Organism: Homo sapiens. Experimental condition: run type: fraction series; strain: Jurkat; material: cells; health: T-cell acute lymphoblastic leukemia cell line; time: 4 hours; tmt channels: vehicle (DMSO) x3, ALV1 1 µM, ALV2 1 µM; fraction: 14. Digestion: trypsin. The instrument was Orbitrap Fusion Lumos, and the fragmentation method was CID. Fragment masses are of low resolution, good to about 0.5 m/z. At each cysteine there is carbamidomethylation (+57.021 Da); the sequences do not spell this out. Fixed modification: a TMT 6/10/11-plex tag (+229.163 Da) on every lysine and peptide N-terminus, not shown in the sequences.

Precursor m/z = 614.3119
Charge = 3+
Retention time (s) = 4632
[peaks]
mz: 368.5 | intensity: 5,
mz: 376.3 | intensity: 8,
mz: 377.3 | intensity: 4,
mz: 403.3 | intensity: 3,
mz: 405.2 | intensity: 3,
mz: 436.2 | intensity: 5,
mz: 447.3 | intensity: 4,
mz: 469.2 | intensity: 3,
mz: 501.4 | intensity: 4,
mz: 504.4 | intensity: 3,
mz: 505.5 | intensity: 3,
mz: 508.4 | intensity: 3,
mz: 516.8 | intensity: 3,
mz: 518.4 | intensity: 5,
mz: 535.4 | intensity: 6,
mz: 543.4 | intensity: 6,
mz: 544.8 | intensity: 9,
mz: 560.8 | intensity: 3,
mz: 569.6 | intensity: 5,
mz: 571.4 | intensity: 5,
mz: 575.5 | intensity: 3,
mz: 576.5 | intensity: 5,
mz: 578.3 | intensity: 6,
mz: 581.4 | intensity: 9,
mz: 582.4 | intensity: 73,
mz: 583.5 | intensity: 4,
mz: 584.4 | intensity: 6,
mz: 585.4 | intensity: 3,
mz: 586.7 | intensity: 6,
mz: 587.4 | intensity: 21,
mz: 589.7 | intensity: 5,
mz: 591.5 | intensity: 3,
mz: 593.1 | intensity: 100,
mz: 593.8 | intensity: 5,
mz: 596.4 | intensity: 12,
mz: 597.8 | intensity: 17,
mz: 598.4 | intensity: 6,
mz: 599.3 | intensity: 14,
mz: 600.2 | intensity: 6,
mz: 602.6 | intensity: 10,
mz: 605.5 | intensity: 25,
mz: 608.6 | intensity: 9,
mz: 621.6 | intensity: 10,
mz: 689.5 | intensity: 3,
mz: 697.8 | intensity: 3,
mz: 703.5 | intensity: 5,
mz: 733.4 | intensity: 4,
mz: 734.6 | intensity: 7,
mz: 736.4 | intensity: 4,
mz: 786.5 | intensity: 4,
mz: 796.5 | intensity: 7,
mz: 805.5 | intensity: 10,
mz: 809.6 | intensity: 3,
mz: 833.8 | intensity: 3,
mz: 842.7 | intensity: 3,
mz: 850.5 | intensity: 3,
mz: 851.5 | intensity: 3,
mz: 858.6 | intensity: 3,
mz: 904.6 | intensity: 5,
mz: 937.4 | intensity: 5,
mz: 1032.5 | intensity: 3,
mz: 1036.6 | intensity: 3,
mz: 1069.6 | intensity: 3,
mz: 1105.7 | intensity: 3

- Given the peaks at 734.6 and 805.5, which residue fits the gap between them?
  It works out to 70.9, which fits alanine (A) (residue mass 71.0).

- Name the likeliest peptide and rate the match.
  YDLIAVSNHYGGM[+15.9949]R, 99%

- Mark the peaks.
  599.3 → y5
805.5 → b5
608.6 → parent-H2O(3+)
734.6 → b4
600.2 → y5 M+1
436.2 → y4
904.6 → b6
703.5 → b10(2+)
937.4 → y8
736.4 → y6
469.2 → y8(2+)
508.4 → b2
1105.7 → b8
1036.6 → y9

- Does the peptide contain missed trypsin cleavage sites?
  Zero missed sites.

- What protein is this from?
  Ubiquitin carboxyl-terminal hydrolase 11 (USP11, P51784), residues 872 to 885.

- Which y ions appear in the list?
  y4, y5, y6, y8 and y9.

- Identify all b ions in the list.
  b2, b4, b5, b6, b8 and b10.